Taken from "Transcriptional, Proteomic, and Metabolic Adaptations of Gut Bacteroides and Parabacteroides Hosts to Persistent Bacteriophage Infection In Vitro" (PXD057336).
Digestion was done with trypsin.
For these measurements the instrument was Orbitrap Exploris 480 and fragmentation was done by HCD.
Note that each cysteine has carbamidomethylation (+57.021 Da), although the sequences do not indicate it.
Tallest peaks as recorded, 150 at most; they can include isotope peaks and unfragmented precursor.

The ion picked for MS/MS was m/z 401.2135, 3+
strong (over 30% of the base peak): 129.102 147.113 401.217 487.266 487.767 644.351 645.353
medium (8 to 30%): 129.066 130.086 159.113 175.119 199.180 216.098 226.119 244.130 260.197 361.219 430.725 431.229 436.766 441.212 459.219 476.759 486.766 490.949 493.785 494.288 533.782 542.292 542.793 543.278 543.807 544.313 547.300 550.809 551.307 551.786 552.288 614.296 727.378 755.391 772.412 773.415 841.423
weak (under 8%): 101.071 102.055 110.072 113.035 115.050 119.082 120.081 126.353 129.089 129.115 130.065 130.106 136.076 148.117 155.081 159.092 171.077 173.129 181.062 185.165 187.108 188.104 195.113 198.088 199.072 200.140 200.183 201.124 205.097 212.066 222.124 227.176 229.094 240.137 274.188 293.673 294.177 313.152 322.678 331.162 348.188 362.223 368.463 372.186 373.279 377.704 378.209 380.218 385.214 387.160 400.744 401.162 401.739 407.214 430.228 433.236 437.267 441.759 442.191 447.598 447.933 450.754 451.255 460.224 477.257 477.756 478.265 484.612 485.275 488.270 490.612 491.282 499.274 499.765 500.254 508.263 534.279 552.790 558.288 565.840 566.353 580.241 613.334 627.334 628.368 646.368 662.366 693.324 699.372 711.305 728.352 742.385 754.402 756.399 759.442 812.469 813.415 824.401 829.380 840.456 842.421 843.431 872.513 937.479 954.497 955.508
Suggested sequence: VSDKQPWSVR
Certainty: 90%
Modified residues: none | Precursor mass error: -5.4 ppm | Matched intensity: 35% | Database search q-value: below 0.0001 | Precursor neutral mass: 1200.619 Da | Order not shown by the fragments: none
Marked peaks:
- 175.119: y1
- 274.188: y2
- 361.219: y3
- 547.300: y4
- 644.351: y5
- 322.678: y5^2
- 772.412: y6
- 450.754: y7^2
- 508.263: y8^2
- 551.786: y9^2
- 187.108: b2
- 430.228: b4
- 558.288: b5
- 841.423: b7
- 627.334: y5-17
- 754.402: y6-18
- 755.391: y6-17
- 377.704: y6-18^2
- 441.759: y7-18^2
- 499.765: y8-17^2
- 543.278: y9-17^2
- 824.401: b7-17
- 159.113: a2
- 401.217: precursor^3
- 313.152: int(SDK-18)
- 331.162: int(SDK)
- 372.186: int(DKQ)
- 459.219: int(SDKQ)
- 101.071: imm(Q)
- 129.115: imm(R)
- 159.092: imm(W)
- 362.223: y3 M+1
- 460.224: int(SDKQ) M+1
- 552.288: y9^2 M+1
- 552.790: y9^2 M+2
- 645.353: y5 M+1
- 756.399: y6-17 M+1
- 773.415: y6 M+1
- 842.421: b7 M+1
- 843.431: b7 M+2